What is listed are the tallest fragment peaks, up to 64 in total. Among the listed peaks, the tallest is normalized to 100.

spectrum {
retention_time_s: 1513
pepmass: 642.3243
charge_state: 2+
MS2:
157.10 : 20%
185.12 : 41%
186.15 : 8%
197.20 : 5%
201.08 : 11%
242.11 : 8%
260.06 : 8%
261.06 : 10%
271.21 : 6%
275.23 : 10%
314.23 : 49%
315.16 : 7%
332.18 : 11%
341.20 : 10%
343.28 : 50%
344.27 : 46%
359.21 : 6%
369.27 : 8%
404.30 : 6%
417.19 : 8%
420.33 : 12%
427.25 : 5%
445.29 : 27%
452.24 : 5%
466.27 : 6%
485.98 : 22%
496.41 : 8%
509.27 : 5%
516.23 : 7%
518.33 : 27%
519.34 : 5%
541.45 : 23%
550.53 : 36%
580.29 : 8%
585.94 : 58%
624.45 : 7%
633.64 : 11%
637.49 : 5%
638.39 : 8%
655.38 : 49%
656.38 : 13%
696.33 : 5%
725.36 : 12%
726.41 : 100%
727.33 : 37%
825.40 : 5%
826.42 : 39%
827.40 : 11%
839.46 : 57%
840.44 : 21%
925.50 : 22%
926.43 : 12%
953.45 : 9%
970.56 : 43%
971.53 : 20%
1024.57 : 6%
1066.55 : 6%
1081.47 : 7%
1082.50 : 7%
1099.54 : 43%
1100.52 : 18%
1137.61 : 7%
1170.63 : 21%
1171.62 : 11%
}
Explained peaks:
- y3 +GAK, 275.23
- y4 +E, 404.30
- y5 +N, 518.33
- y6 +H, 655.38
- y7 +A, 726.41
- y8 +I, 839.46
- y8++, 420.33
- y9 +M, 970.56
- y9++, 485.98
- y10 +E, 1099.54
- y10++, 550.53
- y11 +A, 1170.63
- y11++, 585.94
- b2 +IA, 185.12
- b3 +E, 314.23
- b4 +M, 445.29
- b10, 1066.55
- b11 +A, 1137.61
- y6-H2O, 637.49
- y6-NH3, 638.39
- y9-NH3, 953.45
- y10-H2O, 1081.47
- y10-NH3, 1082.50
- b4-H2O, 427.25
- a2, 157.10
- a4, 417.19
- parent-H2O++, 633.64
- y5 M+1, 519.34
- y6 M+1, 656.38
- y7 M+1, 727.33
- y8 M+1, 840.44
- y9 M+1, 971.53
- y10 M+1, 1100.52
- y11 M+1, 1171.62
Proposed peptide: IAEMIAHNEGAK
Assignment confidence: confident, 99%
Mods: none | Error: +0.1 ppm | Intensity explained: 69% | Bonds covered: 11 of 11 | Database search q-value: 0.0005 | Precursor neutral mass: 1282.634 Da

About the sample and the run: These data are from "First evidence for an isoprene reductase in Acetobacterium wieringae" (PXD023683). Experimental condition: organism: enrichment culture (Acetobacterium wieringae and Comamonas sp.); material: cells; medium: H2/bicarbonate minimal medium; treatment: isoprene; time: 10 days. Digestion of the proteins employed trypsin. Peptides were fragmented with HCD and the spectra were recorded on Orbitrap Fusion Lumos. Fragment tolerance: 0.5 m/z.